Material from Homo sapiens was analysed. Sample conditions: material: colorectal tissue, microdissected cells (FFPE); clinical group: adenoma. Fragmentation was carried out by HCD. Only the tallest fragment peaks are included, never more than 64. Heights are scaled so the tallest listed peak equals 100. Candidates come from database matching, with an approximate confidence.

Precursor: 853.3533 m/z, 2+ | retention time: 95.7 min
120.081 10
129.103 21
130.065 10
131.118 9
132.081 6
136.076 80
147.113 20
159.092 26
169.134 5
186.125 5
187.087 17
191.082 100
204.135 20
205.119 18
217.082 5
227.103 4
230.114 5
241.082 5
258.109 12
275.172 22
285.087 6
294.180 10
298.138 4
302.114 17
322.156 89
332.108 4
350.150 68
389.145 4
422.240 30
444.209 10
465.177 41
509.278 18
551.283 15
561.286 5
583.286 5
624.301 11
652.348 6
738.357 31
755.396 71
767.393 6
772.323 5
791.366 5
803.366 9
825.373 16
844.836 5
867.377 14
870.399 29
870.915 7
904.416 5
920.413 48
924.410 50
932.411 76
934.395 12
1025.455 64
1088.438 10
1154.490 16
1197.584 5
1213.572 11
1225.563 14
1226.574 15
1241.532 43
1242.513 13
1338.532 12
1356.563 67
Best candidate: YWDSETGENDSFAGK
Conf.: 99%
Mods: none | Formula: C74H100N18O29 | Calculated mass: 1704.6904 Da | Precursor mass error: +1.0 ppm | From protein: WD repeat-containing protein 1 (WDR1, O75083) | Location: 348-362 | Protein's organism: Homo sapiens | Observed mass: 1704.692 Da | Order taken from the database: Y1-W2, G7-N9
Ion assignments: {"imm F": 120.081, "y1-H2O": 129.103, "imm Y": 136.076, "y1": 147.113, "imm W": 159.092, "y2-H2O": 186.125, "y2": 204.135, "internal-SE": 217.082, "y3": 275.172, "internal-WD": 302.114, "a2": 322.156, "internal-DSE": 332.108, "b2": 350.150, "internal-WDS": 389.145, "y4": 422.240, "b3": 465.177, "y5": 509.278, "y6": 624.301, "parent-NH3^2+": 844.836, "y9": 924.410, "y10": 1025.455, "y11": 1154.490, "y12": 1241.532, "y13": 1356.563}